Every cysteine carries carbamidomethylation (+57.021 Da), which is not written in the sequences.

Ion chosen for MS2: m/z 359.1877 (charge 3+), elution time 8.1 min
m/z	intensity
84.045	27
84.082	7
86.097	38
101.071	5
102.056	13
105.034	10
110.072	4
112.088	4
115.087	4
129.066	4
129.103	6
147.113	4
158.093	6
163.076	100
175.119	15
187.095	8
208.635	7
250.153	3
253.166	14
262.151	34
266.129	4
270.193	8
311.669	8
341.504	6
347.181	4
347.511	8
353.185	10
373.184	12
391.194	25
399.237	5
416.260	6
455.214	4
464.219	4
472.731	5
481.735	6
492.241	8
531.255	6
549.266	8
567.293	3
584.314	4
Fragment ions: 84.045 -> E-H2O immonium, 86.097 -> L/I immonium, 101.071 -> Q immonium, 102.056 -> E immonium, 112.088 -> R-NH3 immonium, 158.093 -> y1-NH3+, 175.119 -> y1+, 187.095 -> y3-H2O++, 253.166 -> b2-NH3+, 262.151 -> y2+, 266.129 -> y5-H2O++, 270.193 -> b2+, 353.185 -> prec-H2O+++, 373.184 -> y3-H2O+, 391.194 -> y3+, 399.237 -> b3+, 472.731 -> y8-H2O++, 481.735 -> y8++, 492.241 -> y4+, 531.255 -> y5-H2O+, 549.266 -> y5+, 567.293 -> b5-NH3+, 584.314 -> b5+
Candidate: LREQGTESR
Confidence: 0.99
Monoisotopic mass: 1074.5418 Da
Error: -0.5 ppm
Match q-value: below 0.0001
Observed mass: 1074.541 Da
Residues the ladder does not order: none

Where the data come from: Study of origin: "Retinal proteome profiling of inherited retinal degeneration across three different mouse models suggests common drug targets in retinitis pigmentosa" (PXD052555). Sample: Mus musculus. Conditions of this sample: material: retina; genotype: Pde6b rd10 homozygous; health: retinitis pigmentosa model; time: postnatal day 38; setting: dark rearing to postnatal day 28, then cyclic light rearing for 9 days; sex: female. The protein sample was treated with trypsin for digestion. The instrument was Q Exactive, and the fragmentation method was HCD.